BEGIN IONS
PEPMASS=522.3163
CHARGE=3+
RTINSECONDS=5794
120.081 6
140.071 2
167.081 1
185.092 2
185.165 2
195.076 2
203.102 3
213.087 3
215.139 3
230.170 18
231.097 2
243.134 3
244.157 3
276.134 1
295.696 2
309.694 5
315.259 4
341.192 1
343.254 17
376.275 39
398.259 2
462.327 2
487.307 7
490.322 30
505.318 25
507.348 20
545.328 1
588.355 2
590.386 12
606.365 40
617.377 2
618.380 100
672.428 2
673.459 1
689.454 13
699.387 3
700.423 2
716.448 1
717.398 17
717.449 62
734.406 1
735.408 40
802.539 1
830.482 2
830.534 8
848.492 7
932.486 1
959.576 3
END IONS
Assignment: [TMT6plex]-LFQVIETEK[TMT6plex] (99%)
Chemical formula: C67[13C]8H123N13[15N]2O20; Error: -0.5 ppm; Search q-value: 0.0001; Species: Drosophila melanogaster; Residues whose order the peaks leave open: none
Labelled peaks:
m/z 618.380: b3
m/z 717.449: b4
m/z 606.365: y3
m/z 735.408: y4
m/z 376.275: y1
m/z 490.322: b2
m/z 505.318: y2
m/z 230.170: tag ion
m/z 717.398: y4-H2O
m/z 343.254: b1
m/z 689.454: a4
m/z 590.386: a3
m/z 830.534: b5
m/z 487.307: y2-H2O
m/z 848.492: y5
m/z 120.081: imm. F
m/z 315.259: a1
m/z 243.134: int IE
m/z 203.102: int ET-CO
m/z 244.157: y2-H2O++
m/z 959.576: b6
m/z 213.087: int ET-H2O
m/z 215.139: int IE-CO
m/z 462.327: a2
m/z 830.482: y5-H2O
m/z 700.423: b4-NH3
m/z 588.355: y3-H2O
m/z 231.097: int ET
m/z 802.539: a5
m/z 276.134: int FQ

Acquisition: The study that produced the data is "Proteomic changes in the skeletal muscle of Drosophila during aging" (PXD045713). The analysed material came from Drosophila melanogaster. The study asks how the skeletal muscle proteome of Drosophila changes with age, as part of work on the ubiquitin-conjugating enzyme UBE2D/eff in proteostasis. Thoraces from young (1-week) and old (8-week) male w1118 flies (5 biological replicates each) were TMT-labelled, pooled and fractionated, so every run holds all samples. The sample: run type: fraction series; strain: w1118; material: thorax (skeletal muscle), male; mixed conditions: age 1 week and 8 weeks; fraction: 6. Enzyme: trypsin. Run on Orbitrap Fusion, fragmented with HCD.